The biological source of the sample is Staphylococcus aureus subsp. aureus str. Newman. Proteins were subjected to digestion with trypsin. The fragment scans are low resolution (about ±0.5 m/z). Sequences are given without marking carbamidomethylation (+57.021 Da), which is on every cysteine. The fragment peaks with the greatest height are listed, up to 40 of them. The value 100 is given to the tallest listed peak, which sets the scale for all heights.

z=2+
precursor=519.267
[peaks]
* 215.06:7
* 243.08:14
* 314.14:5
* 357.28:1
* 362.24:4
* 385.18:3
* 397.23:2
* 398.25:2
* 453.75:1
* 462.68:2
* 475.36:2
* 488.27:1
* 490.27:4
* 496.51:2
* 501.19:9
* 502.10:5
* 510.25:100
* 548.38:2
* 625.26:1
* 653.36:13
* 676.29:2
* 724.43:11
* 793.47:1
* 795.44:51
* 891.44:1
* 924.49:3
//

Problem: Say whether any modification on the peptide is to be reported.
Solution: Negative.

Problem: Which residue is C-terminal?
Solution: Lysine, K.

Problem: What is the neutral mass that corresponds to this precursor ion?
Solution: It comes to 1036.519 Da, via (m/z − 1.00728) × 2.

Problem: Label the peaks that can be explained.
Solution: precursor-H2O++ at 510.25, y7 at 795.44, b2 at 243.08, y5 at 653.36, y6 at 724.43, a2 at 215.06, b3 at 314.14, y3 at 362.24, y4 at 490.27, y8 at 924.49, b4 at 385.18, b6 at 676.29, y8++ at 462.68, b5 at 548.38, b8 at 891.44

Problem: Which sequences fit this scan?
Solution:
- IEAAYQSQK (confidence 99%)